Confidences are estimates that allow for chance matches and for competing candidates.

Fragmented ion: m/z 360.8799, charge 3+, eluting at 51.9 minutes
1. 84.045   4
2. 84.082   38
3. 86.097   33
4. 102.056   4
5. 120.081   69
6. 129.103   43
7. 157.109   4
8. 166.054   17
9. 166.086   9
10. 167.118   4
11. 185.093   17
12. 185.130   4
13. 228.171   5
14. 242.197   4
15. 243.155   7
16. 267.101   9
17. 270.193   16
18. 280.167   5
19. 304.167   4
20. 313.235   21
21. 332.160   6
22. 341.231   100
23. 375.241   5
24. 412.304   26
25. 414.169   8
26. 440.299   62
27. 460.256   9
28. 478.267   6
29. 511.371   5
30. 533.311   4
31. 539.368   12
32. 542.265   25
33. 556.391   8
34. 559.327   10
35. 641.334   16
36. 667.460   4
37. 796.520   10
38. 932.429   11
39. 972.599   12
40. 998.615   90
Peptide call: RLAVVKFTM[+15.9949] (confident)
Modified residues: oxidation on M9 | Molecular formula: C49H85N13O12S | Theoretical neutral mass: 1079.6161 Da | Cleavages seen: 7 of 8 | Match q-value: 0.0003 | Source protein: Thioredoxin-like protein 1 (TXNL1, O43396) | Protein's organism: Homo sapiens | Neutral mass: 1079.618 Da | Stretches of unproven order: R1-L2
Peak annotations: 166.05 y1; 267.10 y2; 414.17 y3; 542.27 y4; 641.33 y5; 270.19 b2; 341.23 b3; 440.30 b4; 539.37 b5; 667.46 b6; 102.06 y1-CH4SO; 478.27 y4-CH4SO; 796.52 b7-H2O; 242.20 a2; 313.24 a3; 412.30 a4; 511.37 a5; 185.13 int(LA); 228.17 int(VK); 375.24 int(VKF); 84.08 immonium K-NH3; 86.10 immonium L/I; 120.08 immonium F

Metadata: The sample is from Homo sapiens. Experimental condition: extract: MHC class I immunoprecipitated peptides. Which protease was used? None; the peptides were measured undigested. Measured on orbitrap.